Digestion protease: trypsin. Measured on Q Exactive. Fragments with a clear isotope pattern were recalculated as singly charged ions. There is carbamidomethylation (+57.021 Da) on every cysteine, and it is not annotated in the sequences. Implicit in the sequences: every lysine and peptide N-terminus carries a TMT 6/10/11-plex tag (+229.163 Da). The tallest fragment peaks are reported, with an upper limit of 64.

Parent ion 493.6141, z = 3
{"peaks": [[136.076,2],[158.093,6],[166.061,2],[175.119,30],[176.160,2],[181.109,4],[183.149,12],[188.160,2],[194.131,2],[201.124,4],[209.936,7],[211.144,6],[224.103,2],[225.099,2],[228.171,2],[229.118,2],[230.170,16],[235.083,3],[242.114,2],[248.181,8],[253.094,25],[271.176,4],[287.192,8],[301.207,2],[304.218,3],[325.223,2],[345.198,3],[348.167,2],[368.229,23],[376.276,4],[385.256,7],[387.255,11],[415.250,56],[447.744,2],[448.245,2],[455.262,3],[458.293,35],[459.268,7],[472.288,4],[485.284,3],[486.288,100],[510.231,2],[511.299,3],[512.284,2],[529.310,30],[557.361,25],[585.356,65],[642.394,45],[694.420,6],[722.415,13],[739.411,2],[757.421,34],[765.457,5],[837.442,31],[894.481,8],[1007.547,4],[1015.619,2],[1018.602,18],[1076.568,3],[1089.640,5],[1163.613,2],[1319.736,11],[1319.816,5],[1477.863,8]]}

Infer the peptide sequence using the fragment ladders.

Given a precursor m/z of 493.6141 and a charge of 3+, the neutral mass equals 1477.820 Da.

y ions, from the C-terminus, starting at water plus a proton (19.018):
y1 175.119: +156.101 = R
y3 385.256: +210.137 = perhaps L/I + P (order unknown)
y4 472.288: +87.032 = S
y5 529.310: +57.022 = G
y6 642.394: +113.084 = L/I
y7 757.421: +115.027 = D
y8 894.481: +137.060 = H
MH+ minus the last y ion: 584.35 = an open gap

b ladder from the N-terminus, baseline proton = 1.007:
b1 287.192: +286.185 = G with the terminal +229.16
b2 415.250: +128.058 = Q
b3 486.288: +71.038 = A
b4 585.356: +99.068 = V
b5 722.415: +137.059 = H
b6 837.442: +115.027 = D
b8 1007.547: +170.105 = perhaps A + V, or G + L/I (order unknown)

So far the sequence reads GQAVHDLGS[210.137 Da]R, with masses in place of the unread parts. L is written for L/I.

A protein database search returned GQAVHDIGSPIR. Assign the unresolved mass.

PI weighs 210.137, for the gap of 210.137.
The whole peptide comes to 1477.820 Da, against 1477.820 measured.

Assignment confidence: 99%
Peak labels:
- 175.119: y1+
- 385.256: y3+
- 472.288: y4+
- 529.310: y5+
- 642.394: y6+
- 757.421: y7+
- 894.481: y8+
- 447.744: y8++
- 287.192: b1+
- 415.250: b2+
- 486.288: b3+
- 585.356: b4+
- 722.415: b5+
- 837.442: b6+
- 1007.547: b8+
- 158.093: y1-NH3+
- 271.176: y2-NH3+
- 368.229: y3-NH3+
- 455.262: y4-NH3+
- 511.299: y5-H2O+
- 512.284: y5-NH3+
- 739.411: y7-H2O+
- 1076.568: b9-H2O+
- 387.255: a2+
- 458.293: a3+
- 557.361: a4+
- 694.420: a5+
- 183.149: int PI-CO
- 201.124: int DI-CO
- 211.144: int PI
- 224.103: int GSP-H2O
- 225.099: int HD-CO
- 229.118: int DI
- 242.114: int GSP
- 253.094: int HD
- 230.170: whole tag
- 448.245: y8++ isotope